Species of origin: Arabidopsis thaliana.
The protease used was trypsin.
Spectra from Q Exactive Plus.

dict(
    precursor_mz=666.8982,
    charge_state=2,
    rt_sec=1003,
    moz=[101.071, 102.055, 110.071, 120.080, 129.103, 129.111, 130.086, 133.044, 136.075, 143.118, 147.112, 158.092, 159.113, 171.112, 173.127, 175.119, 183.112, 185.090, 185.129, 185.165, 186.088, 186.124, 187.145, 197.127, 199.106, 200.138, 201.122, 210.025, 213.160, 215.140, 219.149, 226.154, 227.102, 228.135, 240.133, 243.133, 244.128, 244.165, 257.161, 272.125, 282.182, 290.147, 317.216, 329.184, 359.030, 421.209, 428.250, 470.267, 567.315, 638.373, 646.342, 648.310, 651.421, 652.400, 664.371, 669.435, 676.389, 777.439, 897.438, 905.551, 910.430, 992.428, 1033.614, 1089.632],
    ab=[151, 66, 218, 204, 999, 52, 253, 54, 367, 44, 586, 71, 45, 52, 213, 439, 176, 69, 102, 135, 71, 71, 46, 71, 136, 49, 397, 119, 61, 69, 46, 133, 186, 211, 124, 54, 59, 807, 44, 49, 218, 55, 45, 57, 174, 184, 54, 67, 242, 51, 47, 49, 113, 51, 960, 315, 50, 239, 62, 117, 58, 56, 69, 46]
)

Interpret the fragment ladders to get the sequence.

The 2+ precursor at m/z 666.8982 corresponds to a neutral mass of 1331.782 Da.

y ladder (C-terminus first), start = water + proton (19.018):
y1 147.112: +128.094 = K
y2 244.165: +97.053 = P
y4 470.267: +226.102 = a gap (could be E + P, in either order)
y5 567.315: +97.048 = P
y6 664.371: +97.056 = P
y7 777.439: +113.068 = L/I
y8 905.551: +128.112 = K
y9 1033.614: +128.063 = Q
From the last y ion to the whole peptide (MH+): 299.18 = a gap (could be L/I + W, in either order)

b series read N-terminus first; origin at a proton (1.007):
b2 201.122: +200.115 = a gap (could be L/I + S, or T + V, in either order)
b4 428.250: +227.128 = a gap (could be A + R, or L/I + N, or Q + V, in either order)
b6 669.435: +241.185 = a gap (could be K + L/I, in either order)
b? 1089.632: +420.197 = a gap that this step does not resolve
From the final b ion to the whole peptide (MH+ minus water): 225.15 = a gap (could be K + P, in either order)

b 201.122 plus y 1033.614 differs from the neutral mass plus two protons by 99.06 = V

What the steps support is (200.115 Da)VQKLPP(226.102 Da)PK; they leave the rest open. Mass does not tell L from I, so L stands for either.

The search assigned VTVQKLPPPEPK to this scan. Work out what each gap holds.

VT accounts for the 200.115 gap (calc. 200.116).
PE accounts for the 226.102 gap (calc. 226.095).
Peptide mass: 1331.781 Da (calculated).

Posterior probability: 99%
Identified fragments: imm(Q) at 101.07 | imm(E) at 102.06 | y1-H2O at 129.10 | y1-NH3 at 130.09 | y1 at 147.11 | a2 at 173.13 | b2-H2O at 183.11 | int VQ-CO at 200.14 | b2 at 201.12 | y2-H2O at 226.15 | int PE at 227.10 | int VQ at 228.14 | y2 at 244.17 | int QK at 257.16 | b3-H2O at 282.18 | int TVQ at 329.18 | int PPPE at 421.21 | b4 at 428.25 | y4 at 470.27 | y5 at 567.32 | b6-H2O at 651.42 | b6-NH3 at 652.40 | y6 at 664.37 | b6 at 669.44 | y7 at 777.44 | y8 at 905.55 | y9 at 1033.61 | b10 at 1089.63